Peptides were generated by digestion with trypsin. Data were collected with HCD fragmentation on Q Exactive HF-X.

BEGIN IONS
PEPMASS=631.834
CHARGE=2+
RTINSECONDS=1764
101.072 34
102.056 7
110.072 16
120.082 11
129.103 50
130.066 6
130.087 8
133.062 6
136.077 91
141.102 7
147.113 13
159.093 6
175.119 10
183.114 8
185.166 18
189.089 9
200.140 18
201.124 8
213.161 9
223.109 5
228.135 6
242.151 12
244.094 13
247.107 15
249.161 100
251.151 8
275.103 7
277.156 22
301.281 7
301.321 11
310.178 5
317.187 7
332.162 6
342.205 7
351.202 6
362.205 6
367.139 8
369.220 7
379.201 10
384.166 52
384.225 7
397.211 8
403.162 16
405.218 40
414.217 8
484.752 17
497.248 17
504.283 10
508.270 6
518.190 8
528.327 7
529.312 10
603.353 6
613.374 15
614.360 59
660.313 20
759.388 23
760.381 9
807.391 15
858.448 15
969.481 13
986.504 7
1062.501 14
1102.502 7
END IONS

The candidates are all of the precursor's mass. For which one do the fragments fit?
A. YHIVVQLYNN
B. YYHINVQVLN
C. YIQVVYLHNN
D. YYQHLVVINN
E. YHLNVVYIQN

Answer: C

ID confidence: 0.99
Ion assignments: 133.062 y1; 247.107 y2; 384.166 y3; 497.248 y4; 660.313 y5; 759.388 y6; 858.448 y7; 986.504 y8; 277.156 b2; 405.218 b3; 504.283 b4; 603.353 b5; 367.139 y3-NH3; 969.481 y8-NH3; 249.161 a2; 200.140 internal QV-CO; 228.135 internal QV; 242.151 internal IQ; 251.151 internal LH; 414.217 internal YLH; 101.072 imm. Q; 110.072 imm. H; 136.077 imm. Y